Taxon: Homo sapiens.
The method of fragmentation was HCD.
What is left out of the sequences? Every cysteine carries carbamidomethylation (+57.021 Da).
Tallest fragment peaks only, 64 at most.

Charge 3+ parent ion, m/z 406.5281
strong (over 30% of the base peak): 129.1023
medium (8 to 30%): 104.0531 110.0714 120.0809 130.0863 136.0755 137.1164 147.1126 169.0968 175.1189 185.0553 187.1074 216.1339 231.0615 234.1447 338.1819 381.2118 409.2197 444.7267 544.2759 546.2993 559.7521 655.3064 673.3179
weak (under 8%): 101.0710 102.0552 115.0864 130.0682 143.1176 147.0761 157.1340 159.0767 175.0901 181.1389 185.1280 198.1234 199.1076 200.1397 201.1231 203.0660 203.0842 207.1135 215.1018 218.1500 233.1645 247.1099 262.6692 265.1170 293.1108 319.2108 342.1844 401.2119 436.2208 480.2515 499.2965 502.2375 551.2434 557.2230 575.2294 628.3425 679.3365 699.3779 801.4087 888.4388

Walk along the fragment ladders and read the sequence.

For precursor m/z 406.5281 and charge 3+: neutral mass 1216.562 Da.

Take water plus a proton (19.018) as the start and read the y series from the C-terminus:
y1 147.1126: +128.0948 = K
y2 234.1447: +87.0321 = S
y3 381.2118: +147.0671 = F
y4 544.2759: +163.0641 = Y
y5 673.3179: +129.0420 = E
y6 801.4087: +128.0908 = K
y7 888.4388: +87.0301 = S
Subtract the last y ion from the whole peptide (MH+): 329.13 = a stretch of undetermined residues

That gives [gap 329.13]SKEYFSK; these steps do not settle the rest.

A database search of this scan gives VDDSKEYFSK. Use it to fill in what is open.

The gap of 329.13 is VDD, calculated 329.122.
Whole peptide: calculated 1216.561 Da, measured 1216.562.

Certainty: 99%
Identified fragments:
102.0552  imm(E)
120.0809  imm(F)
129.1023  y1-H2O
130.0863  y1-NH3
136.0755  imm(Y)
147.1126  y1
187.1074  a2
215.1018  b2
216.1339  y2-H2O
234.1447  y2
381.2118  y3
401.2119  y6++
444.7267  y7++
502.2375  y8++
544.2759  y4
551.2434  y9-NH3++
559.7521  y9++
655.3064  y5-H2O
673.3179  y5
801.4087  y6
888.4388  y7